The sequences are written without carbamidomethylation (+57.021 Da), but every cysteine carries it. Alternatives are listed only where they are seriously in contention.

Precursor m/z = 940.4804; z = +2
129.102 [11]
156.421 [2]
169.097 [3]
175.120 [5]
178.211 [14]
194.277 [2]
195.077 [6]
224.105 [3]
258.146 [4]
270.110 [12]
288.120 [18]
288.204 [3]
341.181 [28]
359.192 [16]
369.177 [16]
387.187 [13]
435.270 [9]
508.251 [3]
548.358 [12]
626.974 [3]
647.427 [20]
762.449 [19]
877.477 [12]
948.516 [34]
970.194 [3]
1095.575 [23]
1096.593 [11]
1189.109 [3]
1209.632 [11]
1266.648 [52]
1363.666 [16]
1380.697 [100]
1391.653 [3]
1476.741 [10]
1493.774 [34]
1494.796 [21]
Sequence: ETGVINGNFADDVLFLR
Assignment confidence: confident
Alternative assignments: none
Elemental formula: C84H130N22O27 | Explained intensity: 79% | Bond coverage: 14 of 16 | Precursor neutral mass: 1878.946 Da | Stretches of unproven order: E1-G3
Ions assigned: [(175.120, "y1"), (288.204, "y2"), (435.270, "y3"), (548.358, "y4"), (647.427, "y5"), (762.449, "y6"), (877.477, "y7"), (948.516, "y8"), (1095.575, "y9"), (1209.632, "y10"), (1266.648, "y11"), (1380.697, "y12"), (1493.774, "y13"), (288.120, "b3"), (387.187, "b4"), (1363.666, "y12-NH3"), (1476.741, "y13-NH3"), (270.110, "b3-H2O"), (369.177, "b4-H2O"), (359.192, "a4"), (258.146, "internal TGV")]

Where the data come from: Species listed for the study: Spodoptera frugiperda and Trichoplusia ni. Conditions of this sample: strain: High Five; material: cells; extract: tryptic peptides, high pH reversed-phase prefractionated; method: MaxQuant Andromeda peak list, HCD FTMS. Enzyme used for proteolysis: trypsin. Processing: isotope clusters collapsed and converted to charge 1; other peaks left as measured.